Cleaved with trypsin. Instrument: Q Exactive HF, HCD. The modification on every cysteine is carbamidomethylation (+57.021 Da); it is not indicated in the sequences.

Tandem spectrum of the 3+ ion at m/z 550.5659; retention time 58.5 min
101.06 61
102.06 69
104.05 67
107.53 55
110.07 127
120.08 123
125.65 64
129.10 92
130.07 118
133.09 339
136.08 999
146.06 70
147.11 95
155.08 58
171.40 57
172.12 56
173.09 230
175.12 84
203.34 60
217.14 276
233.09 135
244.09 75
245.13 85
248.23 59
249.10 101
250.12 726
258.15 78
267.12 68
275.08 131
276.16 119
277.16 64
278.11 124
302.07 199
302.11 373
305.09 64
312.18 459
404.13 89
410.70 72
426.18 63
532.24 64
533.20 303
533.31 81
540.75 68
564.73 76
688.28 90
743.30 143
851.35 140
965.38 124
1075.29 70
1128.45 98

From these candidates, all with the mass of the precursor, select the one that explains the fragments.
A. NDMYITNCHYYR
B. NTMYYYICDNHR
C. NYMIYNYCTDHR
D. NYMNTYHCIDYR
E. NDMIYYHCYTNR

Candidate C.

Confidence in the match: confident, 99%
Marked peaks:
175.12: y1
312.18: y2
688.28: y5
851.35: y6
426.18: y6++
965.38: y7
1128.45: y8
564.73: y8++
278.11: b2
250.12: a2
217.14: internal-MI-CO
245.13: internal-MI
277.16: internal-IY
104.05: immonium M
110.07: immonium H
136.08: immonium Y